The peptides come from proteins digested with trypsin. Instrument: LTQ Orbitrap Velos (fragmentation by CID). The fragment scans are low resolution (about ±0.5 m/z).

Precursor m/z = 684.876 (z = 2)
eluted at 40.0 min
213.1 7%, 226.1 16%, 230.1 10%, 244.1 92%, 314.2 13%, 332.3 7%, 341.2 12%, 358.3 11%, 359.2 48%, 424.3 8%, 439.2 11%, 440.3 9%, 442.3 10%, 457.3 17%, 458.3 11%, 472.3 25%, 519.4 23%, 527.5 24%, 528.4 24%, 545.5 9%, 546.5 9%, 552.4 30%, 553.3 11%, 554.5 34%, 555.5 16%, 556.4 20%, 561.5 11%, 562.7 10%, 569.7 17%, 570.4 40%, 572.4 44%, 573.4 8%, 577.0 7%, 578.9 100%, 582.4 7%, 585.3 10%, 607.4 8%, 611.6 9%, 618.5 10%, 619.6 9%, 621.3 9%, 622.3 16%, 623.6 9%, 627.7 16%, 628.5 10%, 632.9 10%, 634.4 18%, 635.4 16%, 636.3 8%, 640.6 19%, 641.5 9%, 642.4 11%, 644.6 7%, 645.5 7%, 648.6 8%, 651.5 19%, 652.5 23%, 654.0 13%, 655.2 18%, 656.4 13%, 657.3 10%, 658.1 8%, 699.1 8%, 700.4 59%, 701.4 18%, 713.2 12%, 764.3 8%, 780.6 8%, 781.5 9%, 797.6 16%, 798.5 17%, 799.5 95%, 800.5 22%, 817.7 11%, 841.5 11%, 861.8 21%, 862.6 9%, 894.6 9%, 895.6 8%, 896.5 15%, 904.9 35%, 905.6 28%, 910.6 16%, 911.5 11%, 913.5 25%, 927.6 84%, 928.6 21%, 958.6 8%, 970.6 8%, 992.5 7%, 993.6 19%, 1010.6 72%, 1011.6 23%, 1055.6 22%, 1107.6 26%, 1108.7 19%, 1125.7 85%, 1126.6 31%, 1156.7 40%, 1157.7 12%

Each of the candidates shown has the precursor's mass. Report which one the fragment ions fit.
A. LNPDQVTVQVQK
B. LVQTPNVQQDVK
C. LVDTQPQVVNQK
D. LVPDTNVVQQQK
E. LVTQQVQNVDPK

E. Per candidate, the matched b and y ions number 2 for A, 8 for B, 6 for C, 6 for D and 20 for E.

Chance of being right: 0.99
Fragment matches:
| m/z | ion |
|---|---|
| 213.1 | b2 |
| 244.1 | y2 |
| 314.2 | b3 |
| 359.2 | y3 |
| 424.3 | b4-H2O |
| 442.3 | b4 |
| 458.3 | y4 |
| 528.4 | y9++ |
| 552.4 | b5-H2O |
| 570.4 | b5 |
| 572.4 | y5 |
| 573.4 | y5 13C |
| 578.9 | y10++ |
| 651.5 | b6-H2O |
| 652.5 | b6-NH3 |
| 700.4 | y6 |
| 701.4 | y6 13C |
| 780.6 | b7-NH3 |
| 797.6 | b7 |
| 799.5 | y7 |
| 800.5 | y7 13C |
| 910.6 | y8-NH3 |
| 927.6 | y8 |
| 928.6 | y8 13C |
| 992.5 | b9-H2O |
| 993.6 | b9-NH3 |
| 1010.6 | b9 |
| 1011.6 | b9 13C |
| 1055.6 | y9 |
| 1107.6 | b10-H2O |
| 1125.7 | b10 |
| 1126.6 | b10 13C |
| 1156.7 | y10 |
| 1157.7 | y10 13C |